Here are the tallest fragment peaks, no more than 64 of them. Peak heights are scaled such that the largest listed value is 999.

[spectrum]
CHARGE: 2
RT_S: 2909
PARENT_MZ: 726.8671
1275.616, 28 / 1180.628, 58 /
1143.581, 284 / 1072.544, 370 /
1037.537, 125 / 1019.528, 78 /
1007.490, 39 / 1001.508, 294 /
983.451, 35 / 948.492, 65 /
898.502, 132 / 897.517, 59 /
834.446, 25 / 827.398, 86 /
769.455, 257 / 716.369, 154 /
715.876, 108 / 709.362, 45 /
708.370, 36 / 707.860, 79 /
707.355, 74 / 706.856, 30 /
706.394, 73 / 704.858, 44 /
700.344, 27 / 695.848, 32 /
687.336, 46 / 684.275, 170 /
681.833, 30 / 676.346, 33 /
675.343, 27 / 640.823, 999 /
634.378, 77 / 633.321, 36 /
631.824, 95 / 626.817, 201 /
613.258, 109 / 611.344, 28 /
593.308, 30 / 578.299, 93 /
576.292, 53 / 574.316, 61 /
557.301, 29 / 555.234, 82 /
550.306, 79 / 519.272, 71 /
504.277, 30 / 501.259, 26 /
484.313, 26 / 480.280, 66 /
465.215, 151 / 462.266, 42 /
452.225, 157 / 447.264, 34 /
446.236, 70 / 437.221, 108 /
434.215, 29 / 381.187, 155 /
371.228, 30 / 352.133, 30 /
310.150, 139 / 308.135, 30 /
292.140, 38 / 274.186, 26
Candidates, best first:
#1 TAHAACQ(deam)PIIAAQ(deam)R [99%]
PTMs: deamidation on Q7 and deamidation on Q13; Chemical formula: C61H101N19O20S; Theoretical neutral mass: 1451.7191 Da; Error: +0.4 ppm; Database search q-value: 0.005; Observed mass: 1451.720 Da
Fragment assignments: 292.14: b3-H2O | 310.15: b3 | 381.19: b4 | 434.22: b5-H2O | 446.24: y4 | 452.23: b5 | 501.26: y9++ | 555.23: b6 | 640.82: y12++ | 676.35: y13++ | 684.28: b7 | 769.46: y7 | 898.50: y8 | 1001.51: y9 | 1007.49: b10 | 1072.54: y10 | 1143.58: y11

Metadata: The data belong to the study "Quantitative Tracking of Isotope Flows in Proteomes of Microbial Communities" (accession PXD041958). The sample: organism: acid mine drainage microbial community; material: biofilm; time: time point 0; setting: laboratory bioreactor, 40 °C, aerobic. Proteolytic enzyme: trypsin. The peptide ions were fragmented by CID; the mass spectrometer was LTQ Orbitrap Velos.